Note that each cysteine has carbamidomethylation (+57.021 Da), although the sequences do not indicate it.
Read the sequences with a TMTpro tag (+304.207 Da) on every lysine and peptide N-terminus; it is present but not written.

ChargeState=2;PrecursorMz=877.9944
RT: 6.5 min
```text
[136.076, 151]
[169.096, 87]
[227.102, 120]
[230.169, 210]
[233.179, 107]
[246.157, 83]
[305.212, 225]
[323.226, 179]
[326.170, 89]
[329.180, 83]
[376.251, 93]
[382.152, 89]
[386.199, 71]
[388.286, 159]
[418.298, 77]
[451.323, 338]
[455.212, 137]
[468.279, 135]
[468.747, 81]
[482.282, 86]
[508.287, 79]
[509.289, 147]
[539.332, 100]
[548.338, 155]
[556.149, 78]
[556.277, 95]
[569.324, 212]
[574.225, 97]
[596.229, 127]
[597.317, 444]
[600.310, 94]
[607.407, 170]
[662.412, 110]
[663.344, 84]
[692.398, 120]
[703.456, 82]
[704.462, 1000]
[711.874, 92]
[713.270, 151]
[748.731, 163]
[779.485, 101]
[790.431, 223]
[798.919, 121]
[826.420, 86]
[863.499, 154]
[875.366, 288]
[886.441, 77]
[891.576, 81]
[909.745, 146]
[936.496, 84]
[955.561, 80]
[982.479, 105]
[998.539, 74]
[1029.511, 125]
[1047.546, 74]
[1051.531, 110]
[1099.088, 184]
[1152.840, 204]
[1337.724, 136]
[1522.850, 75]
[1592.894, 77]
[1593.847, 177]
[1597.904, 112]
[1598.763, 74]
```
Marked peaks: y1 +K 451.32, y3 +GV 607.41, y4 +P 704.46, b1 +Y 468.28, b2 +E 597.32, b5 +PLE 936.50, b6 +D 1051.53, a2 569.32, int(PLED) 455.21, imm(Y) 136.08, cleaved tag 305.21
ID: YEPLEDPGVK
Estimated confidence: very strong
PTMs: only the fixed ones
Molecular formula: C68[13C]14H129N13[15N]4O24
Monoisotopic mass: 1753.9747 Da
Precursor mass error: -0.3 ppm
Intensity explained: 33%
Bonds covered: 6 of 9
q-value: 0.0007
Organism: Homo sapiens
Neutral mass: 1753.974 Da
Peptide ends: one end was not made by the enzyme
Order not shown by the fragments: P3-E5, G8-V9

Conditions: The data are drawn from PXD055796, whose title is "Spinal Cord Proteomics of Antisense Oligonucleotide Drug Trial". Sample species: Homo sapiens. Sample details: run type: fraction series; material: spinal cord tissue; extract: high-pH reversed-phase peptide fraction; fraction: 60. Digestion: trypsin. Instrument used: Orbitrap Astral. Fragmentation used: HCD.